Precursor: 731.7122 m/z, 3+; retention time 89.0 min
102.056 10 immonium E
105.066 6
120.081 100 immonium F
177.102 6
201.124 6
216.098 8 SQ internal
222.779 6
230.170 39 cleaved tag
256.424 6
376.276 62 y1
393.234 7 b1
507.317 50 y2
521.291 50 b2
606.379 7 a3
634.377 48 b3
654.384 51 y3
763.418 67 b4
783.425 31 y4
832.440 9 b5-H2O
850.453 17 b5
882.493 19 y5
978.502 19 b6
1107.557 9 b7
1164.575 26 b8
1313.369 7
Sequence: (tmt)-YQLESQEGFVEFMK(tmt)
Confidence in the match: high
Monoisotopic mass: 2192.1229 Da | Precursor error: -3.7 ppm | Share of listed intensity explained: 94% | Bonds covered: 13 of 13 | From protein: Fatty acid binding protein 1-B.1 (fabp1b.1, Q4VBT1) | Taxon: Danio rerio | Observed mass: 2192.115 Da | Order not fixed by the main ion series: none

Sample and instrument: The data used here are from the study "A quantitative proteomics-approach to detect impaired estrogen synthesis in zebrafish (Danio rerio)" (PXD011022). The material is from Danio rerio. Conditions of this sample: material: liver; time: 21 days exposure. Protease for the digest: trypsin. The peptides were measured on Q Exactive.